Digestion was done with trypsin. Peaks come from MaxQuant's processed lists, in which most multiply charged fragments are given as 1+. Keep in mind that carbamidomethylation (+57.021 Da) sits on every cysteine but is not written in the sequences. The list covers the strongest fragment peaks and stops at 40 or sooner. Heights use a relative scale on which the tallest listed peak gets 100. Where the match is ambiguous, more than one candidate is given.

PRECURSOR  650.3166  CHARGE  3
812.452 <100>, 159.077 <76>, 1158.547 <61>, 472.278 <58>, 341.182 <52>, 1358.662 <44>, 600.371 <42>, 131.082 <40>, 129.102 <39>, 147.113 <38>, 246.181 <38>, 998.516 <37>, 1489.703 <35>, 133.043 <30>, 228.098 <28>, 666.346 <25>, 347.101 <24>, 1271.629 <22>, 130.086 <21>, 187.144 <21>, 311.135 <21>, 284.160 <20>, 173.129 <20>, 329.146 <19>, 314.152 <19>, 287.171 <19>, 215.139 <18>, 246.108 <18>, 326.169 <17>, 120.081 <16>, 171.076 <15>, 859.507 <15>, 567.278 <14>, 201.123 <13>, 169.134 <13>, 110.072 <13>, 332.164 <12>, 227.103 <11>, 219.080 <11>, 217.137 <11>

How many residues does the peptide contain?
18 residues.

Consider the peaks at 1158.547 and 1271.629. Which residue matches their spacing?
The residue mass of leucine or isoleucine (L/I) is 113.084, which matches the gap of 113.082.

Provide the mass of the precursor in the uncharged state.
With 1.00728 as the proton mass, (m/z − 1.00728) × 3 = 1947.928 Da.

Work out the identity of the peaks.
147.113 → y_1 +K
246.181 → y_2 +V
472.278 → y_4 +PE
600.371 → y_5 +K
812.452 → y_7 +PD
998.516 → y_9 +GE
1158.547 → y_10 +C
1271.629 → y_11 +L
1358.662 → y_12 +S
1489.703 → y_13 +M
159.077 → b_2 +TG
246.108 → b_3 +S
129.102 → y_1-H2O
130.086 → y_1-NH3
228.098 → b_3-H2O
329.146 → b_4-H2O
131.082 → a_2
173.129 → int. SL-CO
187.144 → int. TL-CO
201.123 → int. SL
215.139 → int. TL
219.080 → int. MS
227.103 → int. EP
314.152 → int. LMS-H2O
326.169 → int. PEV
332.164 → int. LMS
341.182 → int. PDK
347.101 → int. CGE
567.278 → int. PDKPE
666.346 → int. PDKPEV
133.043 → imm(C(cam))

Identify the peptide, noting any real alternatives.
TGSTLMSLCGEPDKPEVK
Probability: 99%

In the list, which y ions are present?
y1, y2, y4, y5, y7, y9, y10, y11, y12 and y13.

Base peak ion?
m/z 812.452 is due to y_7, that is, the last 7 residues (PDKPEVK), charge 1+.

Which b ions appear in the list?
b2 and b3.